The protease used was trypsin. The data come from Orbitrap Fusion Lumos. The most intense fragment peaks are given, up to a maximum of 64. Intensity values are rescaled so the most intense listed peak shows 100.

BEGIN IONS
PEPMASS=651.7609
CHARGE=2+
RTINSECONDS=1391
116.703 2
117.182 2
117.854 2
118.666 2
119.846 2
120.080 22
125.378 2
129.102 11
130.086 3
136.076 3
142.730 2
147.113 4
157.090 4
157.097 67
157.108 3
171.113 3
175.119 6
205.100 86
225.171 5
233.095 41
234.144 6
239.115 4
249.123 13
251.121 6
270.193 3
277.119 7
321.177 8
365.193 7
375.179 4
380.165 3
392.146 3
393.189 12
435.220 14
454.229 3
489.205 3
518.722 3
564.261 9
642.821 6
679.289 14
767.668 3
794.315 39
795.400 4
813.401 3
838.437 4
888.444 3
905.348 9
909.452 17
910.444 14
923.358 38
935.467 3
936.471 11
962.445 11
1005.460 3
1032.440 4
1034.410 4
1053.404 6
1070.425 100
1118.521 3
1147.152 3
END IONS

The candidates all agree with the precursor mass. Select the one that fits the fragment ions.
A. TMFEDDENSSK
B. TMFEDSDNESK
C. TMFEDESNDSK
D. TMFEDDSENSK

Option A, TMFEDDENSSK. Matched b and y ions stand at 11 for A, 8 for B, 8 for C and 9 for D.

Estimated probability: 99%
Ions assigned: y9 = 1070.425, a2 = 205.100, b2 = 233.095, y7 = 794.315, y8 = 923.358, immonium F = 120.080, y4 = 435.220, y6 = 679.289, internal FE-CO = 249.123, y1-H2O = 129.102, y8-H2O = 905.348, y5 = 564.261, y3 = 321.177, internal FE = 277.119, y2 = 234.144, y9-NH3 = 1053.404, y1 = 147.113, internal FED = 392.146, b3 = 380.165, y1-NH3 = 130.086